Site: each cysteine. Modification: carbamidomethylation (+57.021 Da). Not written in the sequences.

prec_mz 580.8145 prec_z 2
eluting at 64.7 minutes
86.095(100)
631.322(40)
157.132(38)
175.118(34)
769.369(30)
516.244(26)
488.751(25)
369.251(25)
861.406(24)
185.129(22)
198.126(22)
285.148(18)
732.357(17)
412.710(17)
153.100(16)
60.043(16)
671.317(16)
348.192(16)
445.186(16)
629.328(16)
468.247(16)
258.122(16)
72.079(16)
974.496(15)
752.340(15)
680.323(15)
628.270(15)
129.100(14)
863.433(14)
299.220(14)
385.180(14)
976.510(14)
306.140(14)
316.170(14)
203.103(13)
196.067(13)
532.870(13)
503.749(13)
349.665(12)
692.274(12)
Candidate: AILAYLPEDR
Reliability: 90%
Competing matches: none in contention
Modifications: none
Molecular formula: C53H85N13O16
Theoretical neutral mass: 1159.6237 Da
Error: -8.0 ppm
Share of listed intensity explained: 37%
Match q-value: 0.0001
Protein's organism: Haloferax mediterranei
Precursor neutral mass: 1159.614 Da
Fragment matches:
86.095: imm(L/I)
157.132: a2
175.118: y1
185.129: b2
348.192: int LAY
369.251: b4
516.244: y4
629.328: y5
863.433: y7
976.510: y8

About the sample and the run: Organism(s): Haloferax mediterranei ATCC 33500. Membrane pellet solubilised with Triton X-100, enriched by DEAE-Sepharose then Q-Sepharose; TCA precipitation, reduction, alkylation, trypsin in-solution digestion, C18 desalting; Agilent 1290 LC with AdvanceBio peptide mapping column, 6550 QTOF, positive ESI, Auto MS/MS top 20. Conditions of this sample: strain: R-4 (ATCC 33500); material: membrane fraction (detergent micelles); genotype: wild type; treatment: anaerobic with 50 mM nitrate (denitrifying); time: 6 days anaerobic incubation; medium: 20% salt water with 0.5% yeast extract; extract: Triton X-100 solubilised membrane proteins; method: reversed-phase peptide LC, positive ESI QTOF, Auto MS/MS. The protease used was trypsin. Fragmentation by CID.